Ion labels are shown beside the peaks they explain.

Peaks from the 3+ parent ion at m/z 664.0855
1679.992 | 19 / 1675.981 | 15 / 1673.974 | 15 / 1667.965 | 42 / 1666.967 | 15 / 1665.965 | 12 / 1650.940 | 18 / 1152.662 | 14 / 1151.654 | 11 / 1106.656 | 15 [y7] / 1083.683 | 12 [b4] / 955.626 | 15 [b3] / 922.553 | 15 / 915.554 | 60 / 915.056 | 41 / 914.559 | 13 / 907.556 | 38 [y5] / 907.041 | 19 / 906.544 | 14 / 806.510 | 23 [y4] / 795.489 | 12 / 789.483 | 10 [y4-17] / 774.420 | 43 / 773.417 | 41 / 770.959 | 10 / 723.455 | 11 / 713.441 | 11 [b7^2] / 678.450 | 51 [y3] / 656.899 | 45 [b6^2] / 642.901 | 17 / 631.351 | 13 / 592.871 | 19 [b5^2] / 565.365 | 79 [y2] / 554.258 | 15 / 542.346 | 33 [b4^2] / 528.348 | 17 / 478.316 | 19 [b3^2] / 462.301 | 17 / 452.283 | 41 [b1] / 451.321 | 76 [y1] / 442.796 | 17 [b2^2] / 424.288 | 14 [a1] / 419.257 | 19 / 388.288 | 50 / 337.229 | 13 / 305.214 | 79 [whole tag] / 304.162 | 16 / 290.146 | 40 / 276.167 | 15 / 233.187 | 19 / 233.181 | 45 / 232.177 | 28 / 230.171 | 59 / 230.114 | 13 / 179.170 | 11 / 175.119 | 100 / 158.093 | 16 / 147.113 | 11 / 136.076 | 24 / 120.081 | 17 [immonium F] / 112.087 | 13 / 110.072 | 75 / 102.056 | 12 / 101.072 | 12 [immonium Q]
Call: (tmtpro)-FK(tmtpro)AQTQLNK(tmtpro) - secure, 99%
Calculated mass: 1989.2193 Da
Precursor error: +7.7 ppm
Cleavages seen: 8 of 8
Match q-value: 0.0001
Protein: DNA topoisomerase 2-beta (Top2b, Q64511)
Location: 426-434
Precursor neutral mass: 1989.235 Da

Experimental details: The sample is from Mus musculus. Conditions of this sample: run type: fraction series; material: liver; fraction: 15. Digestion protease: trypsin. Mass spectrometer: Orbitrap Exploris 480. Fragmentation method: HCD.